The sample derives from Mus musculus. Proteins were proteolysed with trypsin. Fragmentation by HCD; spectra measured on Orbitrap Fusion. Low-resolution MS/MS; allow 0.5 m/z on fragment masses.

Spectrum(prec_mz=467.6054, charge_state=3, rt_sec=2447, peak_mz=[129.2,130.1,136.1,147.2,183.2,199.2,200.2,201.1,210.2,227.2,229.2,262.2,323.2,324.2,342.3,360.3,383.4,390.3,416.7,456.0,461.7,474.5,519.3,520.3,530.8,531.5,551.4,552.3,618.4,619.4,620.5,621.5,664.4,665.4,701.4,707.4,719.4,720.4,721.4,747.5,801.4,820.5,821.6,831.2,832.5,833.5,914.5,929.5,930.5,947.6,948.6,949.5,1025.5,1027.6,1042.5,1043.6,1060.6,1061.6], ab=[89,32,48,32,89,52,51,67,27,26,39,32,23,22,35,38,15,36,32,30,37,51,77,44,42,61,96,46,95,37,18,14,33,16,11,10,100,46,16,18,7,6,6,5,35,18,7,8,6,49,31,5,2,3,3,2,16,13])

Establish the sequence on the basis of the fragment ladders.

A neutral mass of 1399.794 Da follows from the precursor at m/z 467.6054 with charge 3+.

y series, C-terminal residue first, counted from water plus a proton (19.018):
y1 147.2: +128.2 = K/Q
y2 262.2: +115.0 = D
y3 390.3: +128.1 = K/Q
y4 519.3: +129.0 = E
y5 618.4: +99.1 = V
y6 719.4: +101.0 = T
y7 832.5: +113.1 = L/I
y8 947.6: +115.1 = D
y9 1060.6: +113.0 = L/I
MH+ exceeds the last y ion by 340.2, corresponding to an open gap

Together the steps give [gap 340.2]LDLTVE(K/Q)D(K/Q), with each open stretch written as its mass. Leu and Ile weigh the same, so both are written L.

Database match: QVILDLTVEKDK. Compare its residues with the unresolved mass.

340.2: QVI, 340.211 by calculation
The peptide's calculated mass is 1399.792 Da.

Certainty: very high, 99%
Peak annotations: y1 = 147.2; y2 = 262.2; y3 = 390.3; y4 = 519.3; y5 = 618.4; y6 = 719.4; y6(2+) = 360.3; y7 = 832.5; y7(2+) = 416.7; y8 = 947.6; y8(2+) = 474.5; y9 = 1060.6; y9(2+) = 530.8; y6-H2O = 701.4; y8-H2O = 929.5; y9-H2O = 1042.5; b2-H2O = 210.2; b3-H2O = 323.2; b5-H2O = 551.4; b7-H2O(2+) = 383.4; p-H2O(3+) = 461.7; b5-H2O 13C = 552.3; y5 13C = 619.4; y6 13C = 720.4; y7 13C = 833.5; y8 13C = 948.6; y9-H2O 13C = 1043.6; y9 13C = 1061.6